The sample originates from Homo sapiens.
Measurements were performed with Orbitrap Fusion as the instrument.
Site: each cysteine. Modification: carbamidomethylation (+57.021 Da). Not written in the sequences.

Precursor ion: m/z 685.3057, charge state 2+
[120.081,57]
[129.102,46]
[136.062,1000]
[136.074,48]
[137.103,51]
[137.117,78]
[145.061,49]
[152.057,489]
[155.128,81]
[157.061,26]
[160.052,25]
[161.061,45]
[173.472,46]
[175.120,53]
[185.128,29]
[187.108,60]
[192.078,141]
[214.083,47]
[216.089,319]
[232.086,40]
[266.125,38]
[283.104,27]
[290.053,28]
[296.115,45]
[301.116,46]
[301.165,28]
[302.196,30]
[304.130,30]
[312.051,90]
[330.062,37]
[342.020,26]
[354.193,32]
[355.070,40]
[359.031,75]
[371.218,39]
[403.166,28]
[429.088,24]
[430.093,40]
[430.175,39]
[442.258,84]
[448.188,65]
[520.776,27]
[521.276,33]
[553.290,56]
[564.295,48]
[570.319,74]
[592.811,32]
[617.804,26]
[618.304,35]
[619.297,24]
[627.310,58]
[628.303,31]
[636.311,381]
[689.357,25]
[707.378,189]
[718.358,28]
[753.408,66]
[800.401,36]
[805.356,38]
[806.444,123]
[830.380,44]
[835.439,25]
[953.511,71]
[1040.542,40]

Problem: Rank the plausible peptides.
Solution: SGSSFVHQAS(ph)FK(+8) (prob. 0.99)

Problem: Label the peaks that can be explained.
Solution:
* 120.081 = immonium F
* 137.117 = y(1)-H2O+
* 145.061 = b(2)+
* 155.128 = y(1)+
* 214.083 = b(3)-H2O+
* 301.116 = b(4)-H2O+
* 302.196 = y(2)+
* 354.193 = y(6)-H3PO4++
* 371.218 = y(3)-H3PO4+
* 442.258 = y(4)-H3PO4+
* 448.188 = b(5)-H2O+
* 520.776 = y(9)-H3PO4++
* 521.276 = y(9)-H3PO4++ M+1
* 564.295 = y(10)-H3PO4++
* 570.319 = y(5)-H3PO4+
* 636.311 = precursor-H3PO4++
* 707.378 = y(6)-H3PO4+
* 805.356 = y(6)+
* 806.444 = y(7)-H3PO4+
* 830.380 = b(8)+
* 953.511 = y(8)-H3PO4+
* 1040.542 = y(9)-H3PO4+

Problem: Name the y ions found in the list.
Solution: y1, y2 and y6.

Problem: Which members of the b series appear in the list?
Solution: b2 and b8.

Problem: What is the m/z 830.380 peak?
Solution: The peak at m/z 830.380 belongs to b(8)+, i.e. the first 8 residues (SGSSFVHQ), charge 1+.

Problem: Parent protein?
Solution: E3 SUMO-protein ligase RanBP2 (RANBP2, P49792), residues 1447 to 1458.